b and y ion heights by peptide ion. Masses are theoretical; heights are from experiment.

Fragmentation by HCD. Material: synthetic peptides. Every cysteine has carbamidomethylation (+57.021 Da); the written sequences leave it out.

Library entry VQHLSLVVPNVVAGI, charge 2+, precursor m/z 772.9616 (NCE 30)
132.102, 8 "y(1)"
189.123, 13 "y(2)"
228.134, 4 "b(2)"
260.160, 12 "y(3)"
359.229, 7 "y(4)"
365.193, 7 "b(3)"
438.769, 2 "b(8)++"
478.277, 9 "b(4)"
487.295, 4 "b(9)++"
544.317, 32 "b(10)++"
565.309, 7 "b(5)"
593.851, 43 "b(11)++"
643.385, 5 "b(12)++"
669.393, 23 "y(7)"
678.393, 18 "b(6)"
678.904, 2 "b(13)++"
768.461, 4 "y(8)"
777.462, 46 "b(7)"
876.530, 100 "b(8)"
1087.626, 19 "b(10)"
1186.694, 13 "b(11)"
1285.763, 4 "b(12)"

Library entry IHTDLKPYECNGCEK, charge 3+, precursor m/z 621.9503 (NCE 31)
147.113, 30 "y(1)"
251.150, 100 "b(2)"
276.155, 8 "y(2)"
352.198, 10 "b(3)"
436.186, 14 "y(3)"
467.225, 14 "b(4)"
493.208, 12 "y(4)"
578.724, 38 "y(9)++"
580.309, 6 "b(5)"
607.250, 12 "y(5)"
642.771, 12 "y(10)++"
699.313, 12 "y(11)++"
714.832, 4 "b(12)++"
756.827, 12 "y(12)++"
767.281, 18 "y(6)"
807.350, 78 "y(13)++"
875.880, 10 "y(14)++"
896.324, 22 "y(7)"
1059.387, 12 "y(8)"
1156.440, 88 "y(9)"

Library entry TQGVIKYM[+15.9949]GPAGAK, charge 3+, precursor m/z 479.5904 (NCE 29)
147.113, 12 "y(1)"
218.150, 3 "y(2)"
230.114, 37 "b(2)"
275.171, 7 "y(3)"
287.135, 8 "b(3)"
405.694, 3 "y(8)++"
443.261, 5 "y(5)"
469.742, 37 "y(9)++"
500.283, 18 "y(6)"
526.284, 36 "y(10)++"
575.818, 6 "y(11)++"
604.329, 100 "y(12)++"
647.318, 10 "y(7)"
668.358, 4 "y(13)++"
810.381, 36 "y(8)"
938.476, 15 "y(9)"
1051.560, 5 "y(10)"

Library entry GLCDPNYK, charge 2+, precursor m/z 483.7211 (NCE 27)
147.113, 4 "y(1)"
171.113, 28 "b(2)"
261.140, 2 "y(4)++"
310.176, 7 "y(2)"
331.143, 7 "b(3)"
398.668, 42 "y(6)++"
424.219, 3 "y(3)"
446.170, 3 "b(4)"
455.210, 5 "y(7)++"
521.272, 85 "y(4)"
636.299, 29 "y(5)"
796.329, 100 "y(6)"

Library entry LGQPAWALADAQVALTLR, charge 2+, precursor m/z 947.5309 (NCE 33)
171.113, 7 "b(2)"
175.119, 11 "y(1)"
288.203, 6 "y(2)"
299.171, 24 "b(3)"
389.251, 15 "y(3)"
396.224, 3 "b(4)"
467.261, 12 "b(5)"
502.335, 10 "y(4)"
573.372, 20 "y(5)"
653.341, 11 "b(6)"
672.440, 13 "y(6)"
714.404, 2 "y(13)++"
724.378, 13 "b(7)"
798.449, 12 "y(15)++"
800.499, 16 "y(7)"
837.462, 4 "b(8)"
871.536, 50 "y(8)"
908.499, 2 "b(9)"
986.563, 55 "y(9)"
1023.526, 3 "b(10)"
1057.600, 97 "y(10)"
1094.563, 2 "b(11)"
1170.684, 87 "y(11)"
1241.721, 100 "y(12)"
1427.801, 37 "y(13)"
1498.838, 10 "y(14)"
1595.890, 22 "y(15)"

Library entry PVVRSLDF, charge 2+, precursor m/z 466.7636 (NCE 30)
166.086, 59 "y(1)"
197.128, 29 "b(2)"
270.169, 3 "b(5)++"
281.113, 15 "y(2)"
296.197, 2 "b(3)"
326.711, 7 "b(6)++"
384.224, 39 "b(7)++"
418.237, 2 "y(7)++"
452.298, 4 "b(4)"
539.330, 4 "b(5)"
637.330, 14 "y(5)"
652.414, 15 "b(6)"
736.399, 100 "y(6)"
767.441, 44 "b(7)"
835.467, 58 "y(7)"

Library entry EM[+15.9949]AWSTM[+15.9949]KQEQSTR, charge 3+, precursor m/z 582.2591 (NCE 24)
277.085, 7 "b(2)"
348.122, 3 "b(3)"
363.199, 5 "y(3)"
438.730, 5 "y(7)++"
491.257, 11 "y(4)"
512.248, 7 "y(8)++"
562.772, 22 "y(9)++"
606.288, 100 "y(10)++"
620.300, 10 "y(5)"
699.328, 41 "y(11)++"
734.846, 56 "y(12)++"
748.358, 4 "y(6)"
808.364, 1 "y(13)++"
876.453, 1 "y(7)"

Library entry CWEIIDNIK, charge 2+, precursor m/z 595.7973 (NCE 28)
147.113, 8 "y(1)"
260.197, 3 "y(2)"
347.117, 43 "b(2)"
374.240, 10 "y(3)"
476.160, 40 "b(3)"
489.267, 24 "y(4)"
515.782, 3 "y(8)++"
589.244, 12 "b(4)"
602.351, 46 "y(5)"
702.328, 2 "b(5)"
715.435, 53 "y(6)"
817.355, 2 "b(6)"
844.477, 100 "y(7)"
931.398, 2 "b(7)"
1030.557, 10 "y(8)"
1044.482, 2 "b(8)"

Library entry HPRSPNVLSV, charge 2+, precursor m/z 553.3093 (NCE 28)
118.086, 4 "y(1)"
205.118, 35 "y(2)"
235.119, 5 "b(2)"
318.202, 5 "y(3)"
345.178, 12 "b(6)++"
394.712, 100 "b(7)++"
451.254, 91 "b(8)++"
478.252, 2 "b(4)"
484.780, 4 "y(9)++"
494.770, 64 "b(9)++"
689.348, 10 "b(6)"
788.416, 38 "b(7)"
871.500, 4 "y(8)"
901.500, 32 "b(8)"
968.552, 36 "y(9)"
988.532, 2 "b(9)"

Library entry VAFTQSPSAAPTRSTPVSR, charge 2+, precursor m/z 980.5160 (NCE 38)
171.113, 48 "b(2)"
175.119, 100 "y(1)"
262.151, 18 "y(2)"
318.181, 42 "b(3)"
419.229, 32 "b(4)"
458.272, 50 "y(4)"
500.780, 11 "y(9)++"
536.299, 13 "y(10)++"
547.287, 10 "b(5)"
559.320, 19 "y(5)"
571.817, 13 "y(11)++"
634.320, 13 "b(6)"
646.352, 35 "y(6)"
663.860, 65 "y(13)++"
707.376, 32 "y(14)++"
771.405, 18 "y(15)++"
800.410, 3 "b(16)++"
802.453, 3 "y(7)"
821.929, 26 "y(16)++"
895.463, 24 "y(17)++"
930.982, 16 "y(18)++"
1000.553, 8 "y(9)"
1071.591, 6 "y(10)"
1229.660, 3 "y(12)"
1314.680, 6 "b(13)"
1326.712, 15 "y(13)"
1413.745, 5 "y(14)"
1502.760, 6 "b(15)"
1785.913, 3 "b(18)"

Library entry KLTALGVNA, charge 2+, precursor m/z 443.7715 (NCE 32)
204.098, 52 "y(2)"
242.186, 8 "b(2)"
292.692, 1 "b(6)++"
303.166, 2 "y(3)"
343.234, 7 "b(3)"
360.188, 2 "y(4)"
414.271, 21 "b(4)"
527.355, 24 "b(5)"
584.377, 100 "b(6)"
683.445, 45 "b(7)"
797.488, 9 "b(8)"

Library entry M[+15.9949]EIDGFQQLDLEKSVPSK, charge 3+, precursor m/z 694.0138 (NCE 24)
147.113, 7 "y(1)"
234.145, 2 "y(2)"
277.085, 41 "b(2)"
323.200, 2 "y(6)++"
331.198, 37 "y(3)"
390.169, 37 "b(3)"
430.266, 2 "y(4)"
444.263, 4 "y(8)++"
501.777, 2 "y(9)++"
505.196, 9 "b(4)"
517.298, 7 "y(5)"
558.319, 7 "y(10)++"
622.348, 9 "y(11)++"
645.393, 4 "y(6)"
686.378, 15 "y(12)++"
759.912, 9 "y(13)++"
774.436, 4 "y(7)"
788.422, 33 "y(14)++"
845.936, 100 "y(15)++"
875.422, 2 "b(15)++"
887.520, 4 "y(8)"
902.478, 74 "y(16)++"
965.403, 4 "b(8)"
966.999, 13 "y(17)++"
1002.547, 11 "y(9)"
1115.631, 7 "y(10)"
1243.689, 2 "y(11)"

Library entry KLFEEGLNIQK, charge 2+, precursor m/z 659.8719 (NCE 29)
147.113, 20 "y(1)"
242.186, 19 "b(2)"
275.171, 20 "y(2)"
388.255, 10 "y(3)"
389.255, 11 "b(3)"
466.248, 4 "b(8)++"
502.298, 15 "y(4)"
518.297, 8 "b(4)"
522.790, 4 "b(9)++"
539.282, 2 "y(9)++"
586.819, 1 "b(10)++"
595.824, 1 "y(10)++"
615.382, 4 "y(5)"
647.340, 10 "b(5)"
672.404, 28 "y(6)"
704.361, 6 "b(6)"
801.446, 27 "y(7)"
817.445, 15 "b(7)"
930.489, 31 "y(8)"
931.488, 47 "b(8)"
1044.572, 31 "b(9)"
1077.557, 100 "y(9)"
1172.631, 14 "b(10)"
1190.642, 44 "y(10)"